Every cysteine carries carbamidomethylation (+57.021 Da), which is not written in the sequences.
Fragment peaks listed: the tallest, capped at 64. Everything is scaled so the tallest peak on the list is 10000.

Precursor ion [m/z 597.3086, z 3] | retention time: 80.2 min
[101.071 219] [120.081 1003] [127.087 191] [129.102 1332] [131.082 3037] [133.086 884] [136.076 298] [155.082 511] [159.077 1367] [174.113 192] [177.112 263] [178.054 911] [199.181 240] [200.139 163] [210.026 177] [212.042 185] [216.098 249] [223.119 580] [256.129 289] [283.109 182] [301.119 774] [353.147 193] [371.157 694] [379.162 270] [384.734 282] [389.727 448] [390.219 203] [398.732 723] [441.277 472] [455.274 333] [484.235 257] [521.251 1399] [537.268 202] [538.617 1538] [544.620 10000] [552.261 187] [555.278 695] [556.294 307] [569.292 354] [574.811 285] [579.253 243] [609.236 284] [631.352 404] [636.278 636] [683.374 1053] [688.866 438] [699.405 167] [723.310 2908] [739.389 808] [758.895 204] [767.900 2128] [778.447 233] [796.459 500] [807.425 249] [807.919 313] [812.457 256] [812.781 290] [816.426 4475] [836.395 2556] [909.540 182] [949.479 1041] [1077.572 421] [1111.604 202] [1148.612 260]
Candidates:
* SAPGTDLAKILSDMRSQ (secure)
Modified residues: none
Mass error: -0.0 ppm
Matched intensity: 69%
Species: Homo sapiens
Order taken from the database: S1-A2, M14-Q17
Interpreted peaks: imm Q at 101.071; int(PG-CO) at 127.087; a2 at 131.082; int(PG) at 155.082; b2 at 159.077; int(AK) at 200.139; y2-H2O at 216.098; b3 at 256.129; int(PGTD) at 371.157; y4 at 521.251; y15^3 at 544.620; int(PGTDLA) at 555.278; y10^2 at 574.811; y11^2 at 631.352; y5 at 636.278; y12^2 at 688.866; y6 at 723.310; y13^2 at 739.389; y14-H2O^2 at 758.895; y14^2 at 767.900; y15-H2O^2 at 807.425; y15-NH3^2 at 807.919; y15^2 at 816.426; y7 at 836.395; y8 at 949.479; y9 at 1077.572; y10 at 1148.612

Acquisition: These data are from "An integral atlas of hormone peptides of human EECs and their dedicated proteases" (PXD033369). The specimen is from Homo sapiens. Recorded for this sample: genotype: CPE knockout. The peptides went into the measurement without being digested by a protease. Measurements were performed with Orbitrap Exploris 480 as the instrument.